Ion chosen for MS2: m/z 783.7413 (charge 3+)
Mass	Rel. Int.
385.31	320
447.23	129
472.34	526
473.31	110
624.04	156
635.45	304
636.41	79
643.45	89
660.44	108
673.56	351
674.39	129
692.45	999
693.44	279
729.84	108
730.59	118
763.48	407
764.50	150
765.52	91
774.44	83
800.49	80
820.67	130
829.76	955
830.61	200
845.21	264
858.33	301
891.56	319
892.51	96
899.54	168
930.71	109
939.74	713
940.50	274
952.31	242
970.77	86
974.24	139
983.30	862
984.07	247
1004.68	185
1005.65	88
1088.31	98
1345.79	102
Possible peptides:
#1 VEAFPGKTDGMLVIQAGYSPLR: 99%
Theoretical neutral mass: 2348.2199 Da
Mass error: -7.6 ppm
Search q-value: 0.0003
Protein's organism: Chlamydomonas reinhardtii
Precursor neutral mass: 2348.202 Da
Residues the ladder does not order: V1-F4, P5-L12, P20-L21
Identified fragments: y(3) (385.31) | b(4) (447.23) | y(4) (472.34) | b(12)^2 (624.04) | y(5) (635.45) | y(5) isotope (636.41) | b(13)^2 (673.56) | y(6) (692.45) | y(6) isotope (693.44) | b(14)^2 (729.84) | y(7) (763.48) | y(7) isotope (764.50) | b(16)-H2O^2 (820.67) | b(16)^2 (829.76) | b(17)^2 (858.33) | y(8) (891.56) | y(8) isotope (892.51) | b(18)-H2O^2 (930.71) | b(18)^2 (939.74) | y(18)^2 (952.31) | b(19)-H2O^2 (974.24) | b(19)^2 (983.30) | y(9) (1004.68) | y(9) isotope (1005.65) | b(21)^2 (1088.31) | b(13) (1345.79)

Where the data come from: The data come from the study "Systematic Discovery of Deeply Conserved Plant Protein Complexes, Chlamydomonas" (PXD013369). The sample comes from Chlamydomonas reinhardtii. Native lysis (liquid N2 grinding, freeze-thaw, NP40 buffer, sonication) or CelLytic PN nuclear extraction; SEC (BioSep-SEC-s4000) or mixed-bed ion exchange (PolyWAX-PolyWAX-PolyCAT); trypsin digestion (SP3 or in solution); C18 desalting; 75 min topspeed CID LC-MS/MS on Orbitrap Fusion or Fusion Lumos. Enzyme: trypsin. Fragment m/z values are accurate only to about 0.5.